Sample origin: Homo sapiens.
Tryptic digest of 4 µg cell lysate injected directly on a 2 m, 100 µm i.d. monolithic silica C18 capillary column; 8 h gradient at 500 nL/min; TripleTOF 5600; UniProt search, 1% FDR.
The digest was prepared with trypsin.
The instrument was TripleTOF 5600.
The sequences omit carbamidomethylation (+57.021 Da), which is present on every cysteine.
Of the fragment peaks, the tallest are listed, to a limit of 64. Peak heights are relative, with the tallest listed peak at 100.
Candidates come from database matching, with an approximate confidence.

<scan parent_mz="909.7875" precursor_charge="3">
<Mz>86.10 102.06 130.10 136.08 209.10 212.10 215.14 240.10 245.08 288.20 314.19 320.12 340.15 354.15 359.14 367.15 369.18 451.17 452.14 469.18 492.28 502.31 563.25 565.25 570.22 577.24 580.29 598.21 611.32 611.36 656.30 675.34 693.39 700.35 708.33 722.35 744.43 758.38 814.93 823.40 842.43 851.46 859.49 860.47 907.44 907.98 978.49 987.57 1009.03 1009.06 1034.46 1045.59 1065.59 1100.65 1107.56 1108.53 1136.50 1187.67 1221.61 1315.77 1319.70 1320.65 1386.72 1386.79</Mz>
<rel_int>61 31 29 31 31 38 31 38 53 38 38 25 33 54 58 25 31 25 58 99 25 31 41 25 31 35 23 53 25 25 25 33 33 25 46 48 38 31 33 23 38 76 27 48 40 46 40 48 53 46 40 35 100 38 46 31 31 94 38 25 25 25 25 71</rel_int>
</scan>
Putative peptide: (-17.03)-QQNDELTTLADEAQSLKDEIDVLR
Chance of being right: 0.90
Molecular formula: C114H187N31O46; Mass error: +5.9 ppm; Intensity explained: 28%; Backbone bonds with an ion: 9 of 23; From protein: Protein Hook homolog 3 (HOOK3, Q86VS8); Taxon: Homo sapiens; Measured neutral mass: 2726.341 Da; Order taken from the database: Q1-Q2, N3-E5, L9-E12, A13-Q14, S15-D18, E19-I20, D21-V22, L23-R24
Peak identities:
m/z 288.20: y2
m/z 502.31: y4
m/z 744.43: y6
m/z 1187.67: y10
m/z 1386.79: y12
m/z 907.98: y16 2+
m/z 1009.03: y18 2+
m/z 240.10: b2
m/z 598.21: b5
m/z 842.43: y7-NH3
m/z 452.14: b4-NH3
m/z 212.10: a2
m/z 570.22: a5
m/z 86.10: L/I immonium
m/z 102.06: E immonium